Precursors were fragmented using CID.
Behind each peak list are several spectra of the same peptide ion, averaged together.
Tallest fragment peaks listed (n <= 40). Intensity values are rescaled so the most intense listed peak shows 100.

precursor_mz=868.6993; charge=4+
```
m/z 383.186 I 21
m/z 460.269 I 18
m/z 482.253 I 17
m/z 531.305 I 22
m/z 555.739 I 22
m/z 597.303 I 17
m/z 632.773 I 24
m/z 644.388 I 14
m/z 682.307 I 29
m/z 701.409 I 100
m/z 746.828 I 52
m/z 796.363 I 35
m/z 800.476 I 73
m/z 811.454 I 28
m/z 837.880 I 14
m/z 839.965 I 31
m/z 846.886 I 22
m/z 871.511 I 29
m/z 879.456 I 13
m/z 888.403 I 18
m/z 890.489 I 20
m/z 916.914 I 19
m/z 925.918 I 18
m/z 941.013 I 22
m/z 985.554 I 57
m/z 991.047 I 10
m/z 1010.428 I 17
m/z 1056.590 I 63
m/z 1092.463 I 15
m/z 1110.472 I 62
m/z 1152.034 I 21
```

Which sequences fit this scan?
TPGHPENFETPGVEVTTGPLGQGIANAVGLALAEK, 0.99

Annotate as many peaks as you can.
460.269 -> y4, 531.305 -> y5, 644.388 -> y6, 701.409 -> y7, 800.476 -> y8, 871.511 -> y9, 985.554 -> y10, 1056.590 -> y11, 811.454 -> y17++, 839.965 -> y18++, 890.489 -> y19++, 941.013 -> y20++, 1110.472 -> b10, 555.739 -> b10++, 632.773 -> b12++, 682.307 -> b13++, 746.828 -> b14++, 796.363 -> b15++, 846.886 -> b16++, 925.918 -> b18++, 1152.034 -> b23++, 1092.463 -> b10-H2O, 837.880 -> b16-H2O++, 888.403 -> b17-H2O++, 916.914 -> b18-H2O++, 383.186 -> int(PGVE), 482.253 -> int(PGVEV)

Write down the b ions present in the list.
b10, b12, b13, b14, b15, b16, b18 and b23.

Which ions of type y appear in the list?
y4, y5, y6, y7, y8, y9, y10, y11, y17, y18, y19 and y20.

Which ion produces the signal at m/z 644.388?
For m/z 644.388, the assignment is y6: the last 6 residues (LALAEK), charge 1+.

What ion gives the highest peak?
mz=701.409; ion=y7; description=the last 7 residues (GLALAEK), charge 1+